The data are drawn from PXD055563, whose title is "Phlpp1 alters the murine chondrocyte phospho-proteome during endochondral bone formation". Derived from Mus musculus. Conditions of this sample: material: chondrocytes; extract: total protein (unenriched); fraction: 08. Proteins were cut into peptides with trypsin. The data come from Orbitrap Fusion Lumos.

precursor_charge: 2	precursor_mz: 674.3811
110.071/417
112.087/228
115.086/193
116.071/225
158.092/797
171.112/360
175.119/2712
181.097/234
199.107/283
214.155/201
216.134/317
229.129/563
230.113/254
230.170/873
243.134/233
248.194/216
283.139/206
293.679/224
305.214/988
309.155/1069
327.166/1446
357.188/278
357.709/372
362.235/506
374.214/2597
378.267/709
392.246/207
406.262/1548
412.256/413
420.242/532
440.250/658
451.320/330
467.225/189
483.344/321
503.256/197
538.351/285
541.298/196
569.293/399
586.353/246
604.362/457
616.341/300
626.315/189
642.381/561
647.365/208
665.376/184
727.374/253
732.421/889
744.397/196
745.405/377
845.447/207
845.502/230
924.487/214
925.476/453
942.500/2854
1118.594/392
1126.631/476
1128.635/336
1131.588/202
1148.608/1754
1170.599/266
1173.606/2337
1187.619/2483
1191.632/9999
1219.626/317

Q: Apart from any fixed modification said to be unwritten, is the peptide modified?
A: Yes. What should be reported: a TMTpro tag on the N-terminus.

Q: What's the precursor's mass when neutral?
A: The expression (m/z − 1.00728) × 2 evaluates to 1346.748 Da.

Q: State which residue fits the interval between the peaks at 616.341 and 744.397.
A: The observed gap, 128.056, agrees with the residue mass of glutamine (Q), 128.059.

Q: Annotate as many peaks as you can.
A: y1 +R = 175.119; y4 +GAA = 374.214; y5 +E = 503.256; y6 +L = 616.341; y7 +Q = 744.397; y8 +T = 845.447; y9 +P = 942.500; b1 +(+304.21)-T = 406.262; b3 +PT = 604.362; b4 +Q = 732.421; b5 +L = 845.502; y1-NH3 = 158.092; y2-NH3 = 229.129; y4-NH3 = 357.188; y7-NH3 = 727.374; y9-H2O = 924.487; y9-NH3 = 925.476; b3-H2O = 586.353; a1 = 378.267; precursor-H2O++ = 665.376; int(PTQ-H2O) = 309.155; int(PTQ) = 327.166; int(PTQL) = 440.250; int(PTQLE) = 569.293; int(PTQLEG) = 626.315; imm(R-NH3) = 112.087; whole tag = 305.214

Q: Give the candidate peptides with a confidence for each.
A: (+304.21)-TPTQLEGAAR
Chance of being right: 0.99

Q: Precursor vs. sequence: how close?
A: Calc. m/z 674.3812, error -0.2 ppm.

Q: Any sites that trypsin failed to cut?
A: Zero missed sites.